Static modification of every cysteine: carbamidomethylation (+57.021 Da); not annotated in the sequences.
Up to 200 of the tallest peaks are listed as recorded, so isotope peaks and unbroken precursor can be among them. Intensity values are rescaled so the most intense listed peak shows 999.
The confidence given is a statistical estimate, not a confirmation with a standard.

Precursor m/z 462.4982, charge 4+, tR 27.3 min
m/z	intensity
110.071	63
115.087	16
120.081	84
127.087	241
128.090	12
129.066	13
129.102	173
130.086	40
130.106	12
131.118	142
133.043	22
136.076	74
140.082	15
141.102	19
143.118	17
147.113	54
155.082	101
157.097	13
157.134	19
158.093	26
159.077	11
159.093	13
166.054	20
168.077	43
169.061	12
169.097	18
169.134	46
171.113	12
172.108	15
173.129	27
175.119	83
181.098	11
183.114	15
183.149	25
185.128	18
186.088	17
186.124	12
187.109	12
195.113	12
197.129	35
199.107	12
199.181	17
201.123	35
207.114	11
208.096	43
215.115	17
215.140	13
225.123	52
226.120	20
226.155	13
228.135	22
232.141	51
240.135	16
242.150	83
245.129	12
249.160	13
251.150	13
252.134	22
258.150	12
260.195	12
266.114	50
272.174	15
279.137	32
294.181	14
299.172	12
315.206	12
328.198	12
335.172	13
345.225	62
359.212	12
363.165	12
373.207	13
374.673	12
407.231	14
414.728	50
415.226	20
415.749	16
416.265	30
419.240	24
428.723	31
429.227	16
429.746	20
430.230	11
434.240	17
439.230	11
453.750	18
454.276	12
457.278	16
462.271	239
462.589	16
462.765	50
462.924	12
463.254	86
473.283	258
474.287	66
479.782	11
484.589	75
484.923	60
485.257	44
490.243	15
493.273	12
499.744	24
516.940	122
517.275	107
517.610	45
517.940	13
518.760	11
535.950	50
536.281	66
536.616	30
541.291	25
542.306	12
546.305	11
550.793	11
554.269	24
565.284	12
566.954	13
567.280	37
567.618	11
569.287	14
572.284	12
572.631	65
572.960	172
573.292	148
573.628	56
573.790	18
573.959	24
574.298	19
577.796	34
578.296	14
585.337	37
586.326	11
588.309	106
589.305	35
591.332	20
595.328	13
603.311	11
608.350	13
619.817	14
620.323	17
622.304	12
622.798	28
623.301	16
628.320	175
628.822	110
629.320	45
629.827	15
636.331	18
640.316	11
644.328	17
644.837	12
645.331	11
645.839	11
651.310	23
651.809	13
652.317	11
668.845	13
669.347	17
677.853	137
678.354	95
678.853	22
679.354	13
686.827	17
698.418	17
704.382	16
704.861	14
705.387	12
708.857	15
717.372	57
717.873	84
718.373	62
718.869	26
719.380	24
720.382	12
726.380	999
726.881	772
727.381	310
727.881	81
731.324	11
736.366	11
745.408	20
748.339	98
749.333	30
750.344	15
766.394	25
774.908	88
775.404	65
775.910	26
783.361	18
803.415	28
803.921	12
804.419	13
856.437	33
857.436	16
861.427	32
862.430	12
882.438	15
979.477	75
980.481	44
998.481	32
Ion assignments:
175.12 y1 +R
232.14 y2 +G
345.23 y3 +I
416.27 y4 +A
473.28 y5 +G
588.31 y6 +D
748.34 y7 +C
374.67 y7++
861.43 y8 +L
998.48 y9 +H
499.74 y9++
577.80 y10++ +R
628.32 y11++ +T
677.85 y12++ +V
726.38 y13++ +P
484.59 y13+++
774.91 y14++ +P
516.94 y14+++
803.42 y15++ +G
535.95 y15+++
242.15 b2 +LQ
299.17 b3 +G
493.27 b5 +PP
158.09 y1-NH3
215.12 y2-NH3
328.20 y3-NH3
569.29 y10-NH3++
668.85 y12-H2O++
669.35 y12-NH3++
717.37 y13-H2O++
717.87 y13-NH3++
766.39 y14-NH3++
225.12 b2-NH3
127.09 int. GP-CO
129.07 int. GA
143.12 int. IG-CO
155.08 int. GP
157.13 int. AI-CO
169.13 int. PV-CO
171.11 int. IG
173.13 int. VT-CO
183.11 int. VT-H2O
185.13 int. AI
186.09 int. QG
195.11 int. PP
197.13 int. PV
201.12 int. VT
251.15 int. HL
252.13 int. GPP
294.18 int. PPV
454.28 int. PVTR
567.28 int. RHLC
591.33 int. PVTRH
110.07 Imm-H
133.04 Imm-C(cam)
128.09 int. GP-CO isotope
474.29 y5 isotope
484.92 y13+++ isotope
485.26 y13+++ 2nd isotope
517.28 y14+++ isotope
517.61 y14+++ 2nd isotope
517.94 y14+++ 3rd isotope
536.28 y15+++ isotope
536.62 y15+++ 2nd isotope
578.30 y10++ isotope
628.82 y11++ isotope
629.32 y11++ 2nd isotope
629.83 y11++ 3rd isotope
678.35 y12++ isotope
678.85 y12++ 2nd isotope
679.35 y12++ 3rd isotope
718.37 y13-NH3++ isotope
718.87 y13-NH3++ 2nd isotope
726.88 y13++ isotope
727.38 y13++ 2nd isotope
727.88 y13++ 3rd isotope
775.40 y14++ isotope
775.91 y14++ 2nd isotope
803.92 y15++ isotope
804.42 y15++ 2nd isotope
862.43 y8 isotope
Peptide matches:
1. LQGPPVTRHLCDGAIGR | 0.99
Monoisotopic mass: 1845.9632 Da | Error: +0.3 ppm | Intensity explained: 64% | Bond coverage: 15 of 16 | Neutral mass: 1845.964 Da | Order not shown by the fragments: L1-Q2

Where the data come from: Conditions of this sample: run type: standard. These are HCD spectra. Material: synthetic peptides.